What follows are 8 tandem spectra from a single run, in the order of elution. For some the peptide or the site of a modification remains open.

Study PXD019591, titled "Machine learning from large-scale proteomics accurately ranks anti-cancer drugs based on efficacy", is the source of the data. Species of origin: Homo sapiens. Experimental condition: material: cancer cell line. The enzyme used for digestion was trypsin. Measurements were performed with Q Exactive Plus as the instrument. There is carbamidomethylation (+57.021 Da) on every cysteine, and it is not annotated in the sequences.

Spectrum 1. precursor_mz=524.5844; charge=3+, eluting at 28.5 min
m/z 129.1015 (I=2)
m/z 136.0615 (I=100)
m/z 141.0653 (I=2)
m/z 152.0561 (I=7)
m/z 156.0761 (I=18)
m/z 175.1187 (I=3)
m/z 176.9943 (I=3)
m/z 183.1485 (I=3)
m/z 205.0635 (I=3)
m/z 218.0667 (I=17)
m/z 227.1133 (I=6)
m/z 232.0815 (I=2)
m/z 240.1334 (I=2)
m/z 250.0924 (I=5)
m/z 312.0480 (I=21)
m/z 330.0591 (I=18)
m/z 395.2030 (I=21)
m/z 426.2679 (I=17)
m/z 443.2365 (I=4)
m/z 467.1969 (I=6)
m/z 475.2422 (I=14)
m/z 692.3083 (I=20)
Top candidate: no confident match

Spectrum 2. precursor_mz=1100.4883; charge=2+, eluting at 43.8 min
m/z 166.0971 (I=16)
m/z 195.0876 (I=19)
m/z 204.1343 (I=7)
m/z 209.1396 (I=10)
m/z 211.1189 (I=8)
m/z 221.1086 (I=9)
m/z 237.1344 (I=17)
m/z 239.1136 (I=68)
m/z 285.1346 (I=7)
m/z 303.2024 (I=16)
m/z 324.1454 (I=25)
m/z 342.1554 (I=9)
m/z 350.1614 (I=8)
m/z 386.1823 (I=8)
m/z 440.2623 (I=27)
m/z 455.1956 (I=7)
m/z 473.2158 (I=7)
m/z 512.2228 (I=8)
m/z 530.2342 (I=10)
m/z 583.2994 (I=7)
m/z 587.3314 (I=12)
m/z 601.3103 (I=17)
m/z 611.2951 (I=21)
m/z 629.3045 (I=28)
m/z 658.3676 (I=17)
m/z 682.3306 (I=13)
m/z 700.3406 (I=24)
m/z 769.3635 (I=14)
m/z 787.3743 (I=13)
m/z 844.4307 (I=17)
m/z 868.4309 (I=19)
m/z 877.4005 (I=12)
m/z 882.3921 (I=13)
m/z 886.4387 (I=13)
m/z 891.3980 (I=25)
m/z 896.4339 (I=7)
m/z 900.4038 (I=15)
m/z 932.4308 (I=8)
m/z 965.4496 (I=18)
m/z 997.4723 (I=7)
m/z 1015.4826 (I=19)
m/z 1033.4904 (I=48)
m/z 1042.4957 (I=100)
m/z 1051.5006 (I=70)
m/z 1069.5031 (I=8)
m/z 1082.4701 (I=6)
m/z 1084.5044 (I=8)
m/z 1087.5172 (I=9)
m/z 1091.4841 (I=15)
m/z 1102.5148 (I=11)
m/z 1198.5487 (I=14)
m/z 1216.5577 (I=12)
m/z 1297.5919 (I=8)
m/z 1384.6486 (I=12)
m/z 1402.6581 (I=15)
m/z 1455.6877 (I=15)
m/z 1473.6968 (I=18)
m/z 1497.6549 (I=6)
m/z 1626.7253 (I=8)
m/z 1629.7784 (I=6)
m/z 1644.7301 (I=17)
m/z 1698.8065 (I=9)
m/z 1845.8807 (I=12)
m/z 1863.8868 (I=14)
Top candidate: HTFSGVASVESSS[Phospho]GEAFHVGK (0.70); HTFSGVASVESS[Phospho]SGEAFHVGK (0.25)
Ions assigned (first sequence): 1051.5006 (p-H3PO4++), 239.1136 (b2), 629.3045 (b6), 440.2623 (y4), 700.3406 (b7), 611.2951 (b6-H2O), 1015.4826 (b10), 868.4309 (b9-H2O), 1473.6968 (y15-H3PO4), 237.1344 (HV internal), 658.3676 (y6), 601.3103 (a6), 844.4307 (y8), 303.2024 (y3), 1402.6581 (y14-H3PO4), 900.4038 (b18-H3PO4++), 1091.4841 (p-H2O++), 1863.8868 (y19-H3PO4), 769.3635 (b8-H2O), 787.3743 (b8), 682.3306 (b7-H2O), 886.4387 (b9), 1216.5577 (y12-H3PO4), 587.3314 (y5), 1102.5148 (b11), 530.2342 (b5), 209.1396 (HV-CO internal), 1087.5172 (y11-H3PO4), 211.1189 (a2), 1084.5044 (b11-H2O), 386.1823 (b3), 512.2228 (b5-H2O), 473.2158 (b4), 997.4723 (b10-H2O), 204.1343 (y2), 285.1346 (FH internal), 1629.7784 (y17-H3PO4)

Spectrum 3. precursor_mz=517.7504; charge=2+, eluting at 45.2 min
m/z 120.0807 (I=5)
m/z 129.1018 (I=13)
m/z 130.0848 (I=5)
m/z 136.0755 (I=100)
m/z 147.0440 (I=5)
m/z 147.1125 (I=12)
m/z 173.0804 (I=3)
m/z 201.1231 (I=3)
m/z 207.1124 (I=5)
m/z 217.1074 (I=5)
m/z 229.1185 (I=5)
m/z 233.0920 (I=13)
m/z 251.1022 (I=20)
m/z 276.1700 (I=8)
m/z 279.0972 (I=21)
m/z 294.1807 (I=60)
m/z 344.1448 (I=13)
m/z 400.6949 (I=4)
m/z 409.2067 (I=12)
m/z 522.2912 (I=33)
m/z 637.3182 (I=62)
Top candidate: no reliable match

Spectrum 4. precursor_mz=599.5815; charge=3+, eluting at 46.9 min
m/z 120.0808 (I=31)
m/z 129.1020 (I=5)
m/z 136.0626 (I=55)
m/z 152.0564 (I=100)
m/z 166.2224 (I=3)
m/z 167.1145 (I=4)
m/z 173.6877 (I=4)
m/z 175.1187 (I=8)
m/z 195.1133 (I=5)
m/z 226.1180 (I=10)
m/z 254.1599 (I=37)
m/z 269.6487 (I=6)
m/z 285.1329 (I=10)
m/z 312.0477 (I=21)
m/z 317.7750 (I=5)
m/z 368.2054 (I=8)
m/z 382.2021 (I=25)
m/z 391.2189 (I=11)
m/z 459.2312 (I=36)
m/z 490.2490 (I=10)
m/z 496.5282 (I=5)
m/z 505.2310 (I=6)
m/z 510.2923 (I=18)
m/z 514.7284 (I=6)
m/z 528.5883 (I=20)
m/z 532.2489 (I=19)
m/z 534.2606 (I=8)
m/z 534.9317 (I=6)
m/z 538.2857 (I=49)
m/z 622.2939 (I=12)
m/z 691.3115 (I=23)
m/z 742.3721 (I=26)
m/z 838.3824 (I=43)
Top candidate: RPHFPQFS[Phospho]YS[Phospho]ASGR (0.50); RPHFPQFS[Phospho]YSAS[Phospho]GR (0.45)
Ions assigned (first sequence): 538.2857 (b4), 254.1599 (b2), 459.2312 (y5-H3PO4), 120.0808 (imm. F), 382.2021 (b6++), 510.2923 (a4), 622.2939 (y6-H3PO4), 391.2189 (b3), 490.2490 (b8-H3PO4++), 175.1187 (y1), 269.6487 (b4++)

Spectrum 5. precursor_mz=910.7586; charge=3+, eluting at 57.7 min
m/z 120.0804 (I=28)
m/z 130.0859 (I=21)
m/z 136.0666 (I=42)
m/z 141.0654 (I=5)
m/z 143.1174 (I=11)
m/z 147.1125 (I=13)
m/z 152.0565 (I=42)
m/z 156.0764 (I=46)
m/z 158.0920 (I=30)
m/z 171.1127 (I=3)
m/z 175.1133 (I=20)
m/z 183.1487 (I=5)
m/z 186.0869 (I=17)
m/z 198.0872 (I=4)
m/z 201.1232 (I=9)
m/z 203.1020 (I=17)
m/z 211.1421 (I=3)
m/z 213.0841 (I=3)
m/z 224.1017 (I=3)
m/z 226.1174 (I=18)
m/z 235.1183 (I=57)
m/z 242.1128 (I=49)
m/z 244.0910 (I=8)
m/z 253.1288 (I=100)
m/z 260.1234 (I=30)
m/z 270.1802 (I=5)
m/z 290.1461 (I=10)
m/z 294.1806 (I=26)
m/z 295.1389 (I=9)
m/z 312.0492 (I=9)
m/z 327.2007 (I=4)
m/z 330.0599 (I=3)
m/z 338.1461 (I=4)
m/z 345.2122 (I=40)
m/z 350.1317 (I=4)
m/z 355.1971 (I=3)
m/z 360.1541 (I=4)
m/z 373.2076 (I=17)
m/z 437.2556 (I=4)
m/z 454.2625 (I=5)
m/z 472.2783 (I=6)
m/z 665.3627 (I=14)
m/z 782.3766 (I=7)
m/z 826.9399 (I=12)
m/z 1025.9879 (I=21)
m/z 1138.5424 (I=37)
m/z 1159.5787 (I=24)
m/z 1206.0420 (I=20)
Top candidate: no reliable match

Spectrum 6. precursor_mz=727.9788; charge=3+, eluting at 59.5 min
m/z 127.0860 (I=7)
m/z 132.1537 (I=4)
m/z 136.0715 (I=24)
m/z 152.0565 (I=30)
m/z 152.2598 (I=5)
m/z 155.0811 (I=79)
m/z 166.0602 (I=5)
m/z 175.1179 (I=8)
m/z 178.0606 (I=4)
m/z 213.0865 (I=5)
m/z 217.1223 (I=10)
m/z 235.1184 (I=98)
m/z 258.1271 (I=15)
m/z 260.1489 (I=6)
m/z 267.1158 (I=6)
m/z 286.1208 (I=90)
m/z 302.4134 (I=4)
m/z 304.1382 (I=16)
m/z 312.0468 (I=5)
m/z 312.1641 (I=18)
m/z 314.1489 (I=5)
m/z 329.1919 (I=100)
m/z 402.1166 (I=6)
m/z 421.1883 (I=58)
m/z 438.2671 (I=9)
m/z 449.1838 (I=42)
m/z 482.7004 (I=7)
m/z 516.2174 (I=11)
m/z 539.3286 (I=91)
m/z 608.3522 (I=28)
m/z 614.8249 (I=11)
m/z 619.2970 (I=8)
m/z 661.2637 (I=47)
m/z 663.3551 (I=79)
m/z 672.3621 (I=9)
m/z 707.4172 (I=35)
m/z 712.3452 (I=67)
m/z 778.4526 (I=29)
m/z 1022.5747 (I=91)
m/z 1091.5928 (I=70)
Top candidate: no peptide assigned

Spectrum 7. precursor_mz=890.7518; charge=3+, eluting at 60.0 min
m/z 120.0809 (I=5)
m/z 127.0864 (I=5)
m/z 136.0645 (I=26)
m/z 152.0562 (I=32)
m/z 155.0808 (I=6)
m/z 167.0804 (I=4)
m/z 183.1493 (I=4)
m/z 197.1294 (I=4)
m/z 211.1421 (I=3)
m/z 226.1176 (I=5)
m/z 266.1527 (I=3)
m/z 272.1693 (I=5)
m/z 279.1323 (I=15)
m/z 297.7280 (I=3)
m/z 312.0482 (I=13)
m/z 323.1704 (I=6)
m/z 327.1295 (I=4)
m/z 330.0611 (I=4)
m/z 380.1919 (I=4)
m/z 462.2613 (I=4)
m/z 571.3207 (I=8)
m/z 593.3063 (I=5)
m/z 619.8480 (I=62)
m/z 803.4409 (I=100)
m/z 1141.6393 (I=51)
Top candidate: ESQMTPSHGGS[Phospho]PVGPPQLPIMSSLR (0.30); ESQMT[Phospho]PSHGGSPVGPPQLPIMSSLR (0.20); ESQMTPS[Phospho]HGGSPVGPPQLPIMSSLR (0.05)
Ions assigned (first sequence): 803.4409 (y7), 619.8480 (y11++), 1141.6393 (y10), 571.3207 (y10++), 323.1704 (PPQ internal), 155.0808 (GP internal), 593.3063 (y5), 226.1176 (PQ internal), 127.0864 (GP-CO internal), 462.2613 (y4), 327.1295 (b3-H2O), 380.1919 (GPPQ internal), 183.1493 (LP-CO internal), 197.1294 (PV internal), 211.1421 (LP internal)

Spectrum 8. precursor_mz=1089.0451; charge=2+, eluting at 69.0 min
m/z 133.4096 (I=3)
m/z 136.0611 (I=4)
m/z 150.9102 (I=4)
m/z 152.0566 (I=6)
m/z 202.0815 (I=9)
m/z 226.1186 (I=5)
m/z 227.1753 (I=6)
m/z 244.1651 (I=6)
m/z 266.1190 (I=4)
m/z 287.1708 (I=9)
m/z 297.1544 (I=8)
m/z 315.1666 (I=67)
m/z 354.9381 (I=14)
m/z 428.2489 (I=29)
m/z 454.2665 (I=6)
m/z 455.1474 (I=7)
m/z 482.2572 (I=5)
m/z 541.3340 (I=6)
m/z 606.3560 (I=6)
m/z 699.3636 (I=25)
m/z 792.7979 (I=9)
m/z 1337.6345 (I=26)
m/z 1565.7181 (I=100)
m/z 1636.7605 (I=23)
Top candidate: SNLLGNRFTVFDNGQNPQR (0.60)
Ions assigned: 315.1666 (b3), 428.2489 (b4), 699.3636 (y6), 287.1708 (a3), 202.0815 (b2), 297.1544 (b3-H2O)